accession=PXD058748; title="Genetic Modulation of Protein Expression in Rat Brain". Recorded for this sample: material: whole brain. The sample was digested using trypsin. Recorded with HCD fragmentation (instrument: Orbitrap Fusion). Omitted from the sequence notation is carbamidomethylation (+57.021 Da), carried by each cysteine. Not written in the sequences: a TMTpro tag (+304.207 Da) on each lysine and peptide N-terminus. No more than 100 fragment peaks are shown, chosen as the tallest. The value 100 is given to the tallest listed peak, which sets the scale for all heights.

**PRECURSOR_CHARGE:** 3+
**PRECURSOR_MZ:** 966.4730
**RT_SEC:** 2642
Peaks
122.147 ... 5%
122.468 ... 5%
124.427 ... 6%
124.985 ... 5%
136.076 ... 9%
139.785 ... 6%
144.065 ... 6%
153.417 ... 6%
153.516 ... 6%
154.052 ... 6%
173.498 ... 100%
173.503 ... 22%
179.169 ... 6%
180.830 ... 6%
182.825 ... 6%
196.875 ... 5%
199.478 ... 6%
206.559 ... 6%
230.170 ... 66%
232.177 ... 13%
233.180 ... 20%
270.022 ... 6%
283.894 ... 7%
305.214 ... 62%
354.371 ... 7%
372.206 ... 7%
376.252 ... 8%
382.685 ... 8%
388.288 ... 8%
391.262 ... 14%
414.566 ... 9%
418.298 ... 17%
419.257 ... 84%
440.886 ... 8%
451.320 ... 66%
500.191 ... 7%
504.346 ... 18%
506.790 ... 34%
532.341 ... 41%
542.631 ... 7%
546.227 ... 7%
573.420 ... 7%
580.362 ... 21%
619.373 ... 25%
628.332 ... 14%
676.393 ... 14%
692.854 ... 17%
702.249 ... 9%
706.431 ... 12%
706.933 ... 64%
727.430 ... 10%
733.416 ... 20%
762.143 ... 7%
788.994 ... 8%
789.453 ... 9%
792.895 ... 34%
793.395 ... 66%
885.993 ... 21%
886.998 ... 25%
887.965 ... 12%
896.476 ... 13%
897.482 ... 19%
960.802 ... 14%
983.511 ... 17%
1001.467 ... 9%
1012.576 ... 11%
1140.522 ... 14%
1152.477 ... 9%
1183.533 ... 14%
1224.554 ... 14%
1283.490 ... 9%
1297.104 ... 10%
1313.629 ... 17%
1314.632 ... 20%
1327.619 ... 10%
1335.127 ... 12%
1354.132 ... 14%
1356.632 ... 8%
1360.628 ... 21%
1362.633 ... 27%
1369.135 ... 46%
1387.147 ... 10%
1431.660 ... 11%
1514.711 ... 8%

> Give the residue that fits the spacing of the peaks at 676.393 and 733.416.
Delta = 57.023; match: glycine (G) (residue mass 57.021).

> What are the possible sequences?
NLSGGYSSQDAEEQDREFEK
Assignment confidence: very strong

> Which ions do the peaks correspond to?
136.08  imm Y
305.21  intact tag
391.26  a1
419.26  b1
451.32  y1
504.35  a2
506.79  y5++
532.34  b2
580.36  y2
619.37  b3
628.33  y7++
676.39  b4
692.85  y8++
727.43  y3
733.42  b5
792.90  y10++
896.48  b6
960.80  parent-NH3+++
983.51  b7
1001.47  y14++
1012.58  y5
1183.53  y18++
1313.63  b10
1314.63  b10 M+1

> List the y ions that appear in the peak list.
y1, y2, y3, y5, y7, y8, y10, y14 and y18.

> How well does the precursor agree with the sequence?
Computed m/z 966.4730, giving 0.0 ppm error.